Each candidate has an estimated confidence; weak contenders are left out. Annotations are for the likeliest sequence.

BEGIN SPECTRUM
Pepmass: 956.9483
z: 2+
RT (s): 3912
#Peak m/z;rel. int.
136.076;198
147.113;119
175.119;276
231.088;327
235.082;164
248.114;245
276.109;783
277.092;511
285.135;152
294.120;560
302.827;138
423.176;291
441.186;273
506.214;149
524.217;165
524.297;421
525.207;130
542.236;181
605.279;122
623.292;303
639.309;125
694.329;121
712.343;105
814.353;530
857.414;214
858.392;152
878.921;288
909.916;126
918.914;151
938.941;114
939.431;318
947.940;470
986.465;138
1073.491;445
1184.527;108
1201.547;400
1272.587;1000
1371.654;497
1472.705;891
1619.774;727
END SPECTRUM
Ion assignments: 175.119 [y1], 639.309 [y5], 857.414 [y7], 986.465 [y8], 1073.491 [y9], 1201.547 [y10], 1272.587 [y11], 1371.654 [y12], 1472.705 [y13], 1619.774 [y14], 878.921 [y15 2+], 294.120 [b2], 441.186 [b3], 542.236 [b4], 712.343 [b6], 1184.527 [y10-NH3], 276.109 [b2-H2O], 277.092 [b2-NH3], 423.176 [b3-H2O], 525.207 [b4-NH3], 623.292 [b5-H2O], 694.329 [b6-H2O], 947.940 [p-H2O 2+], 285.135 [internal-HF], 136.076 [Y immonium]
Sequence: [+42.0106]-NHFTVAQSEAFDSVYR
Confidence: fairly confident
Modifications: acetylation on the N-terminus; Mass error: +3.6 ppm; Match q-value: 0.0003; From protein: Sulfotransferase 2B1 (Sult2b1, O35400); Residues: 280-295; Taxon: Mus musculus; Neutral mass: 1911.882 Da

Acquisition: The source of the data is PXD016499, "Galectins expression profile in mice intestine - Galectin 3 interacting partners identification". Sample: Mus musculus. Sample details: strain: C57BL/6; material: jejunum enterocytes. Digestion: trypsin. Fragmentation mode: HCD.